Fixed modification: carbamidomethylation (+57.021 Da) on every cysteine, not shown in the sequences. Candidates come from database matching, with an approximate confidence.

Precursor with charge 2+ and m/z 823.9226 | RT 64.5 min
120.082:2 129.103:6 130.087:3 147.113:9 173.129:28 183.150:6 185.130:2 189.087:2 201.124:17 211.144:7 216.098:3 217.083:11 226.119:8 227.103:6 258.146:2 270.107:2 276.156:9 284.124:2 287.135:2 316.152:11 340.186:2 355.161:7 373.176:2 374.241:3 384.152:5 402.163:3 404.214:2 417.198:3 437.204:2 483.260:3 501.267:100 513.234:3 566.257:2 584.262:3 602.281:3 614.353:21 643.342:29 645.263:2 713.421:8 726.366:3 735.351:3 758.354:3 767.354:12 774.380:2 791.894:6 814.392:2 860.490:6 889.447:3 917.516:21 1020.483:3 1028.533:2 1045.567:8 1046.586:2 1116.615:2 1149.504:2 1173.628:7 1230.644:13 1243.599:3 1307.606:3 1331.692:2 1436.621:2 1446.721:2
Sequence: SLDTGGAQGFVLPQEK - very strong, 99%
PTMs: none
Mass error: -0.3 ppm
Explained intensity: 72%
Organism: Paracoccus denitrificans
Order not fixed by the main ion series: S1-L2
Annotation:
501.267,y4
173.129,a2
614.353,y5
917.516,y8
201.124,b2
1230.644,y12
316.152,b3
217.083,internal DT
147.113,y1
276.156,y2
226.119,internal PQ
1045.567,y9
713.421,y6
355.161,internal PQE
1173.628,y11
129.103,y1-H2O
860.490,y7
216.098,internal TGG
602.281,b7
584.262,b7-H2O
130.087,y1-NH3
483.260,y4-H2O
513.234,b6-H2O
417.198,b4
189.087,internal DT-CO
1331.692,y13
1116.615,y10
1446.721,y14
1028.533,y9-NH3
258.146,y2-H2O
287.135,internal TGGA
120.082,imm(F)
404.214,y3
Further peaks fit a co-eluting peptide: LPEGTEMVM(ox)PGDNLK (2+, m/z 823.89): b2 211.144, b3 340.186, y3 374.241, y6 643.342, y8 889.447, y9 1020.483, y12 1307.606

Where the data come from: The origin of the sample is Paracoccus denitrificans PD1222. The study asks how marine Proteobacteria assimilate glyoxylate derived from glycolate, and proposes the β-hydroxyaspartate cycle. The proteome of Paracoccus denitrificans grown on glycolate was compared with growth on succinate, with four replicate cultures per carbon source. Sample details: strain: PD1222; material: cells; time: mid-exponential phase; extract: SDS lysate, tryptic peptides (SP3). Enzyme: trypsin. The instrument used was Q Exactive.